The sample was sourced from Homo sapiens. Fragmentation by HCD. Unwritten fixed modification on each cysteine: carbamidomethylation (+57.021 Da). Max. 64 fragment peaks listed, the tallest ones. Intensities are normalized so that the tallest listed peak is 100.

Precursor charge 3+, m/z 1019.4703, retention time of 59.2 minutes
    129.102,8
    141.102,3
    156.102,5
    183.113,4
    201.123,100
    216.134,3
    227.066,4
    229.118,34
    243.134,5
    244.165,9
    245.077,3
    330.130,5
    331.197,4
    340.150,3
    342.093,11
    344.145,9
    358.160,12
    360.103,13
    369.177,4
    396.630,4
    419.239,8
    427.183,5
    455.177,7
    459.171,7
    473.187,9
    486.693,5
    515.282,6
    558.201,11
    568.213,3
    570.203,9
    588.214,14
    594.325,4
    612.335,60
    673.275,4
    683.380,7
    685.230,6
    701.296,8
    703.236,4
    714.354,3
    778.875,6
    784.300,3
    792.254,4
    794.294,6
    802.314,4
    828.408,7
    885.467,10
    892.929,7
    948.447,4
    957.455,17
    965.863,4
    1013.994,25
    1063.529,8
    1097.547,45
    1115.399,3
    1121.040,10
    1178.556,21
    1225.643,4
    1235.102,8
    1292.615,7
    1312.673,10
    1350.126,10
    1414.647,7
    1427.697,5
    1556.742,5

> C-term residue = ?
That is lysine (K).

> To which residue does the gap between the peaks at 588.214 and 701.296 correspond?
Gap: 113.082 | Match: leucine or isoleucine (L/I) | Residue mass: 113.084

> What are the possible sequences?
DIEDDLDDVIEEVEDSKPDTTAPPSSPK (secure, 99%)

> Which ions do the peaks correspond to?
* 201.12 = a2
* 612.34 = y6
* 1097.55 = y11
* 229.12 = b2
* 1013.99 = y19^2
* 1178.56 = y22^2
* 957.46 = y18^2
* 588.21 = b5
* 360.10 = internal EDD
* 358.16 = b3
* 342.09 = internal EDD-H2O
* 1121.04 = y21^2
* 1312.67 = y13
* 1350.13 = y25^2
* 885.47 = y9
* 570.20 = b5-H2O
* 244.17 = y2
* 344.15 = internal DDL
* 473.19 = b4
* 1235.10 = y23^2
* 1063.53 = y20^2
* 701.30 = b6
* 129.10 = y1-H2O
* 1292.62 = y24^2
* 1414.65 = y26^2
* 459.17 = internal DDLD
* 892.93 = y17^2
* 828.41 = y16^2
* 455.18 = b4-H2O
* 515.28 = y5
* 778.88 = y15^2
* 1556.74 = y15
* 1427.70 = y14
* 330.13 = internal DDV
* 243.13 = internal IE
* 369.18 = internal PPSS
* 331.20 = y3
* 227.07 = internal ED-H2O
* 594.33 = y6-H2O
* 948.45 = y18-H2O^2
* 1225.64 = y12
* 714.35 = y14^2
* 340.15 = b3-H2O
* 245.08 = internal ED
* 216.13 = internal SK

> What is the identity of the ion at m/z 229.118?
What appears at m/z 229.118 is b2, namely the first 2 residues (DI), charge 1+.

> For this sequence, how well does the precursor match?
Against the calculated m/z of 1019.4700, the error is +0.3 ppm.

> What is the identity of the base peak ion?
The peak at m/z 201.123 is a2: the first 2 residues (DI), charge 1+, minus CO.